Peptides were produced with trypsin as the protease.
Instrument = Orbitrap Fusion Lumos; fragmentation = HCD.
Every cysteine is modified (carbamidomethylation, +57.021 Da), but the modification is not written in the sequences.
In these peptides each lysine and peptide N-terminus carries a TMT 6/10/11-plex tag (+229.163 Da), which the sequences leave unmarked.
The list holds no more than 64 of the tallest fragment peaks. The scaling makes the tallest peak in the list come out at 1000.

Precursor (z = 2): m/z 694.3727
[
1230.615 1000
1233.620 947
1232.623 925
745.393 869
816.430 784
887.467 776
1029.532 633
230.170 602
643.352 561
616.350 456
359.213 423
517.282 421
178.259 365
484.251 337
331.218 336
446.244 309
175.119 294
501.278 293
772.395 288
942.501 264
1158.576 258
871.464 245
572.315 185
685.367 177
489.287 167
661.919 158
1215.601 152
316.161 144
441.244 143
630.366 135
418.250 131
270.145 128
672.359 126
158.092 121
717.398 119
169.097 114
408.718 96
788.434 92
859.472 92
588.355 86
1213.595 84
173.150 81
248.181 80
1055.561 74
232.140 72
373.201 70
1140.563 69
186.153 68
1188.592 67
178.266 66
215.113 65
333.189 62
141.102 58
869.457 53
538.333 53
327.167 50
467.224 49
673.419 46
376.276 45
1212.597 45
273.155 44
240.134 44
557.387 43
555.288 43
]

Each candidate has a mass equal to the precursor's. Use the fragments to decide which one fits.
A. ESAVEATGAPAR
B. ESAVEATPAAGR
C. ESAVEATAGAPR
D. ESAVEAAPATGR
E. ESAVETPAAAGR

D
In terms of matched b and y ions, the counts are 13 for A, 14 for B, 13 for C, 18 for D and 12 for E.

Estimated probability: 99%
Assigned peaks:
- y1, 175.119
- y2, 232.140
- y3, 333.189
- y5, 501.278
- y6, 572.315
- y7, 643.352
- y8, 772.395
- y9, 871.464
- y10, 942.501
- y11, 1029.532
- b1, 359.213
- b2, 446.244
- b3, 517.282
- b4, 616.350
- b5, 745.393
- b6, 816.430
- b7, 887.467
- b9, 1055.561
- y1-NH3, 158.092
- y2-NH3, 215.113
- y3-NH3, 316.161
- y5-NH3, 484.251
- y6-NH3, 555.288
- b7-H2O, 869.457
- a1, 331.218
- a2, 418.250
- a3, 489.287
- a4, 588.355
- a5, 717.398
- a6, 788.434
- a7, 859.472
- precursor-H2O^2, 685.367
- int AP-CO, 141.102
- int AP, 169.097
- int AAP, 240.134
- int PAT, 270.145
- int PATG, 327.167
- cleaved tag, 230.170